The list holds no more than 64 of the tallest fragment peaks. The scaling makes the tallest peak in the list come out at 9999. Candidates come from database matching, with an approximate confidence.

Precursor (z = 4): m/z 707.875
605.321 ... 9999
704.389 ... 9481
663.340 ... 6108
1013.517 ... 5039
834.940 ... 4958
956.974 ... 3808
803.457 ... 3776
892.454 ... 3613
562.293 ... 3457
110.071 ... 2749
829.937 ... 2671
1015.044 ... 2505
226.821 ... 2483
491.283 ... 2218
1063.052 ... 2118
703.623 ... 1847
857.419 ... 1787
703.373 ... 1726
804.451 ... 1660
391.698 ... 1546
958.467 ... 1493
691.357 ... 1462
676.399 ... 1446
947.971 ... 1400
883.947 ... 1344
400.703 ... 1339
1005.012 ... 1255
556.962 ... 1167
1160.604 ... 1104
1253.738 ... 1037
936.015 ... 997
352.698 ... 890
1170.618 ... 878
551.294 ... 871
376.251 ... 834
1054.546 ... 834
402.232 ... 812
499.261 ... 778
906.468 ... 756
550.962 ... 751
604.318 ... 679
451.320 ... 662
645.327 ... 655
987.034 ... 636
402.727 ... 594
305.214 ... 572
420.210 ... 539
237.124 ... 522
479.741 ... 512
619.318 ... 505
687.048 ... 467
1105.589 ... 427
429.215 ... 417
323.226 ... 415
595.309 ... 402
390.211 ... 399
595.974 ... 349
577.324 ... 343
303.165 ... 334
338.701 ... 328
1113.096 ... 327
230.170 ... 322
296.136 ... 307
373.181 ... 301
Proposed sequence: (tmtpro)-ADNVVLEN(deam)GGRLDVLTGHTATNTR [very strong]
Monoisotopic mass: 2827.4749 Da | Cleavages seen: 15 of 23
Peak labels: 390.211: y3, 562.293: y5, 663.340: y6, 400.703: y7 2+, 857.419: y8, 429.215: y8 2+, 958.467: y9, 479.741: y9 2+, 1170.618: y11, 834.940: y16 2+, 556.962: y16 3+, 892.454: y17 2+, 595.309: y17 3+, 956.974: y18 2+, 1013.517: y19 2+, 1063.052: y20 2+, 376.251: b1, 491.283: b2, 605.321: b3, 704.389: b4, 803.457: b5, 1160.604: b8, 829.937: b13 2+, 936.015: b15 2+, 1015.044: b17 2+, 373.181: y3-NH3, 237.124: y4-H2O 2+, 645.327: y6-H2O, 391.698: y7-H2O 2+, 420.210: y8-H2O 2+, 691.357: y13-NH3 2+, 883.947: y17-NH3 2+, 947.971: y18-H2O 2+, 1005.012: y19-NH3 2+, 577.324: a3, 703.373: prec-H2O 4+, 703.623: prec-NH3 4+, 296.136: internal TGH, 110.071: immonium H, 305.214: whole tag

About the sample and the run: Protease: trypsin. Instrument used: Orbitrap Fusion Lumos.